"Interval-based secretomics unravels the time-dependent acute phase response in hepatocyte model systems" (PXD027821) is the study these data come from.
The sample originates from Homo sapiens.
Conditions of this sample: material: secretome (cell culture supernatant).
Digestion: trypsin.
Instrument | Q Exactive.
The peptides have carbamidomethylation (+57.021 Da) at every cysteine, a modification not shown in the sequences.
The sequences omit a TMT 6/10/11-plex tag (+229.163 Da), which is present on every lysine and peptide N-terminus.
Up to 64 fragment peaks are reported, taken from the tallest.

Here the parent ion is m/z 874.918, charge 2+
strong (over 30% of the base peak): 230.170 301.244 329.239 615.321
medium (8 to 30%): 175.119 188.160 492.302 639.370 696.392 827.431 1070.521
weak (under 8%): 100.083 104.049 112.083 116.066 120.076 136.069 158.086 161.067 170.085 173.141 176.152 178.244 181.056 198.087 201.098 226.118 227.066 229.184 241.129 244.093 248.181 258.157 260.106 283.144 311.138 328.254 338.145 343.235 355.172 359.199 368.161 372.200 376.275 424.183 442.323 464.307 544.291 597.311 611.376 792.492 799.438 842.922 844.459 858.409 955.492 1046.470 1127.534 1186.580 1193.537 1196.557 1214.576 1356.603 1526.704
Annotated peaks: 175.119 y1 +R, 329.239 b1 +V, 492.302 b2 +Y, 639.370 b3 +F, 696.392 b4 +G, 827.431 b5 +M, 955.492 b6 +Q, 1070.521 b7 +D, 1127.534 b8 +G, 1214.576 b9 +S, 258.157 y2-64, 372.200 y3-64, 615.321 y6-64, 858.409 y8-64, 1046.470 y10-64, 1193.537 y11-64, 1356.603 y12-64, 1196.557 b9-18, 301.244 a1, 464.307 a2, 611.376 a3, 799.438 a5, 1186.580 a9, 842.922 p-64(2+), 368.161 internal YFG, 230.170 tag ion
Possible peptides:
  VYFGMQDGSVNM(+15.99)R	confident
Mods: oxidation on M12
Intensity explained: 73%
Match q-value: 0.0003
Protein's organism: Homo sapiens
Precursor neutral mass: 1747.821 Da
Residues the ladder does not order: V10-M12